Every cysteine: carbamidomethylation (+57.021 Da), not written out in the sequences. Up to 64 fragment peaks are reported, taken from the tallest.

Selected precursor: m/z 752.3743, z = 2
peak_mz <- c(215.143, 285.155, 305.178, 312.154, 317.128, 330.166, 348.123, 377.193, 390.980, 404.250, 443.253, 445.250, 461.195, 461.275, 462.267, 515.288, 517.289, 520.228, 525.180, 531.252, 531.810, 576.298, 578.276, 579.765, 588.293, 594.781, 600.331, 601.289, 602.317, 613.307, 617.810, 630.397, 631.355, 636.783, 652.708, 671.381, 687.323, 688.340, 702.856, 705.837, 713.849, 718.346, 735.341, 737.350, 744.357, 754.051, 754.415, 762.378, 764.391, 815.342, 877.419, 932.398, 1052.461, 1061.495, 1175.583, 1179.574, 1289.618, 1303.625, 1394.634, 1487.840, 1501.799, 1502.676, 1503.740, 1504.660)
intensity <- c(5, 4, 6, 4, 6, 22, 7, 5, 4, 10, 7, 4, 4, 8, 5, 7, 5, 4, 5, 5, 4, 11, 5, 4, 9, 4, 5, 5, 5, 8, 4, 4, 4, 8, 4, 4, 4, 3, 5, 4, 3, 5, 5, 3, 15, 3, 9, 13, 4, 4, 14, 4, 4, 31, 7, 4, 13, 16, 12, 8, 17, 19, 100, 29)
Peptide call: TLDLGQNWDGVSAK
Estimated probability: 99%
Formula: C65H102N18O23
Calculated mass: 1502.7365 Da
Mass error: -1.6 ppm
Bond coverage: 8 of 13
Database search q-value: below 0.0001
Source protein: Outer membrane autotransporter barrel domain protein (Amuc_1283, B2URM3)
Neutral mass: 1502.734 Da
Residues the ladder does not order: T1-L2, G5-N7, S12-K14
Assignments:
305.178	y3 +SAK
404.250	y4 +V
461.275	y5 +G
576.298	y6 +D
762.378	y7 +W
1061.495	y10 +GQN
531.252	y10^2+
1289.618	y12 +DL
215.143	b2 +TL
330.166	b3 +D
443.253	b4 +L
744.357	y7-H2O
312.154	b3-H2O
1503.740	prec

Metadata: Source species: Akkermansia muciniphila ATCC BAA-835. Sample conditions: strain: ATCC BAA-835; treatment: monoculture; medium: BHI base medium; material: cell pellet; time: 24 h. The proteins underwent trypsin digestion. Instrument of acquisition: timsTOF Pro.